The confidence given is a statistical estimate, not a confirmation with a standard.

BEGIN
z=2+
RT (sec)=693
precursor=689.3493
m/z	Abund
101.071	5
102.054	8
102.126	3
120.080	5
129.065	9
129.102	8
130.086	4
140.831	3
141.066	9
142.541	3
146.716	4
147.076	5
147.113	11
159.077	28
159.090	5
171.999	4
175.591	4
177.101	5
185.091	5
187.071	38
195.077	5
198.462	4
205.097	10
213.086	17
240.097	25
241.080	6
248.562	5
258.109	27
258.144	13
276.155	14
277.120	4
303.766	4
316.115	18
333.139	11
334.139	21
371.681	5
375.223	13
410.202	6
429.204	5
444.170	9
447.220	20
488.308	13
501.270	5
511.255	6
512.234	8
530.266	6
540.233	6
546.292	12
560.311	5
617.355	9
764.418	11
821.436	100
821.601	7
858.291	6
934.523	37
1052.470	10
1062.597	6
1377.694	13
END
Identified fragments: 147.113 y1 +K, 276.155 y2 +E, 375.223 y3 +V, 488.308 y4 +L, 617.355 y5 +E, 764.418 y6 +F, 821.436 y7 +G, 934.523 y8 +I, 187.071 b2 +GE, 316.115 b3 +E, 444.170 b4 +Q, 129.102 y1-18, 130.086 y1-17, 258.144 y2-18, 540.233 b5-17, 159.077 a2, 1377.694 prec, 177.101 int GF-28, 205.097 int GF, 240.097 int EQ-18, 258.109 int EQ, 277.120 int FE, 334.139 int GFE, 447.220 int IGFE, 101.071 imm Q, 102.054 imm E, 120.080 imm F
Top candidate: GEEQIGFELVEK (prob. 99%)
Modifications: none
Share of listed intensity explained: 71%
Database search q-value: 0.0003
Order taken from the database: G1-E2

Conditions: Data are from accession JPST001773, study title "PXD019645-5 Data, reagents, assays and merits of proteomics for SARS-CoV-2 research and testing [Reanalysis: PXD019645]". Digestion of the proteins employed trypsin. The instrument in this experiment was Orbitrap Fusion Lumos.